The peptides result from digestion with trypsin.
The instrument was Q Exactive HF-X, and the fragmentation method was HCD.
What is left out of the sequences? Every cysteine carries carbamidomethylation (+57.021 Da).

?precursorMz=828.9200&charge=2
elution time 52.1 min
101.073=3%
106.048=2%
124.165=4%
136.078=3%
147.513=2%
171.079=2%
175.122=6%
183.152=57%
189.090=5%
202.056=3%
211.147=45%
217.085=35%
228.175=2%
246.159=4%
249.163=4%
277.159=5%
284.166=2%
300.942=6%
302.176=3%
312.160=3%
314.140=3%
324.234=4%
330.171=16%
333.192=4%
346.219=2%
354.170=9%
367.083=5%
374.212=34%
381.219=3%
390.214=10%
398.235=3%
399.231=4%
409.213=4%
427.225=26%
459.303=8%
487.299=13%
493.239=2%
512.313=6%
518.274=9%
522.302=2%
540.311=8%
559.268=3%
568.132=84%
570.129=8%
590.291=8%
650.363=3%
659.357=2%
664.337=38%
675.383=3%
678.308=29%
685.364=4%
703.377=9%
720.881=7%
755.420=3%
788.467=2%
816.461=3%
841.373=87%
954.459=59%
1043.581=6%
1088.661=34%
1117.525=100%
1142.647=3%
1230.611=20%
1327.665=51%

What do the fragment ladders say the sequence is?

The precursor has m/z 828.9200 and charge 2+, which gives a neutral mass of 1655.825 Da.

Start at 19.018 (water plus a proton) and follow the y series from the C-terminus:
y1 175.122: +156.104 = R
y2 246.159: +71.037 = A
y3 333.192: +87.033 = S
y4 390.214: +57.022 = G
y5 518.274: +128.060 = Q
y6 678.308: +160.034 = C(+57.02)
y7 841.373: +163.065 = Y
y8 954.459: +113.086 = L/I
y9 1117.525: +163.066 = Y
y10 1230.611: +113.086 = L/I
y11 1327.665: +97.054 = P
What remains between the final y ion and the whole peptide (MH+)? 329.17 = unidentified residues

b series read N-terminus first; origin at a proton (1.007):
b2 217.085: +216.078 = perhaps D + T, or E + S (order unknown)
b3 330.171: +113.086 = L/I
b4 427.225: +97.054 = P
b5 540.311: +113.086 = L/I
b6 703.377: +163.066 = Y
b7 816.461: +113.084 = L/I

Sequence with mass gaps: <216.078>LPLYLYCQGSAR. L is written for L/I.

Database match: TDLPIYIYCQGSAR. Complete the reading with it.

216.078: TD, 216.075 by calculation
The peptide's calculated mass is 1655.798 Da.

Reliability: firm, 99%
Marked peaks:
  101.073 immonium Q
  136.078 immonium Y
  175.122 y1
  183.152 int LP-CO
  189.090 a2
  211.147 int LP
  217.085 b2
  246.159 y2
  249.163 int IY-CO
  277.159 int IY
  302.176 a3
  312.160 b3-H2O
  324.234 int LPI
  330.171 b3
  333.192 y3
  374.212 int PIY
  390.214 y4
  399.231 a4
  409.213 b4-H2O
  427.225 b4
  487.299 int LPIY
  512.313 a5
  518.274 y5
  522.302 b5-H2O
  540.311 b5
  559.268 y9++
  650.363 int PIYIY
  664.337 y11++
  675.383 a6
  678.308 y6
  685.364 b6-H2O
  703.377 b6
  720.881 y12++
  788.467 a7
  816.461 b7
  841.373 y7
  954.459 y8
  1117.525 y9
  1230.611 y10
  1327.665 y11